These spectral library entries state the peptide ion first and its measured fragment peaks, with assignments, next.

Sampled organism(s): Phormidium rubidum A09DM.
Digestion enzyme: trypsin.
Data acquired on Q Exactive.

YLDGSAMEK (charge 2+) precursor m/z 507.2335
136.076 : 100 (Y immonium)
249.159 : 31 (a2)
86.097 : 23 (L/I immonium)
737.310 : 14 (y7)
313.113 : 8
276.154 : 8 (y2)
147.113 : 6 (y1)
622.282 : 6 (y6)
407.195 : 6 (y3)
331.125 : 5 (DGSA internal)
258.145 : 5 (y2-H2O)
129.102 : 5 (y1-H2O)
242.077 : 4 (DGS-H2O internal)
386.165 : 4
260.088 : 4 (DGS internal)
850.383 : 3
104.053 : 3 (M immonium)
91.054 : 3
72.081 : 3
84.081 : 3 (K-NH3 immonium)
478.231 : 3 (y4)
240.134 : 2
351.129 : 1
249.134 : 1
462.164 : 1
119.049 : 1
130.086 : 1 (y1-NH3)
216.098 : 1 (GSA internal)
565.262 : 1 (y5)
Conf.: confident

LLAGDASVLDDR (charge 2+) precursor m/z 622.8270
86.097 : 100 (L/I immonium)
199.180 : 69 (a2)
290.145 : 46 (y2)
1018.478 : 40 (y10)
227.175 : 31 (b2)
175.119 : 30 (y1)
775.393 : 24 (y7)
947.443 : 18 (y9)
704.354 : 12 (y6)
244.092 : 9 (AGD internal)
890.424 : 6 (y8)
518.255 : 6 (y4)
157.133 : 5 (LA-CO internal)
948.433 : 5
617.323 : 5 (y5)
158.092 : 4 (y1-NH3)
185.128 : 4 (LA internal)
405.172 : 4 (y3)
273.119 : 4 (y2-NH3)
501.229 : 4 (y4-NH3)
112.087 : 3 (R-NH3 immonium)
388.144 : 3 (y3-NH3)
483.220 : 2
1131.559 : 2 (y11)
116.071 : 2
240.134 : 2
757.376 : 2 (y7-H2O)
187.107 : 2 (SV internal)
412.183 : 2
287.134 : 2
313.114 : 1
315.129 : 1 (AGDA internal)
227.153 : 1
298.210 : 1 (b3)
101.071 : 1 (AG-CO internal)
129.066 : 1 (AG internal)
158.055 : 1
1000.469 : 1 (y10-H2O)
159.113 : 1 (SV-CO internal)
255.110 : 1
810.784 : 1
947.271 : 1
804.720 : 1
Conf.: confident

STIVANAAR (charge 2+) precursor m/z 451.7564
86.097 : 100 (L/I immonium)
502.273 : 39 (y5)
601.342 : 36 (y6)
175.120 : 23 (y1)
249.160 : 18
131.081 : 17
284.161 : 13 (b3-H2O)
116.071 : 13
185.165 : 13 (IV-CO internal)
189.086 : 12 (b2)
714.424 : 12 (y7)
72.081 : 12 (V immonium)
158.092 : 11 (y1-NH3)
136.075 : 10
143.081 : 10 (AA internal)
161.092 : 10 (a2)
257.124 : 8 (ANA internal)
159.076 : 7
171.076 : 7 (b2-H2O)
87.055 : 7 (N immonium)
229.129 : 6 (y2-NH3)
101.071 : 6
186.087 : 6 (AN internal)
431.235 : 6 (y4)
175.107 : 6
487.295 : 6
112.087 : 6 (R-NH3 immonium)
70.065 : 5
129.102 : 3
187.144 : 3
112.076 : 3
155.081 : 3
300.167 : 3 (y3-NH3)
98.060 : 3
342.012 : 3
288.191 : 3
84.081 : 3
213.160 : 2 (IV internal)
183.077 : 2
317.194 : 2 (y3)
574.331 : 2
115.086 : 2 (AA-CO internal)
171.113 : 2 (VA internal)
147.113 : 2
314.171 : 2
84.044 : 2
414.208 : 2 (y4-NH3)
97.338 : 2
691.640 : 2
246.179 : 2
201.122 : 2
256.165 : 2
311.135 : 2
283.138 : 2
702.383 : 2
355.687 : 2
240.096 : 2
246.157 : 2 (y2)
272.123 : 2
744.416 : 2
130.086 : 2
584.308 : 2 (y6-NH3)
74.060 : 2 (T immonium)
69.070 : 2
Conf.: confident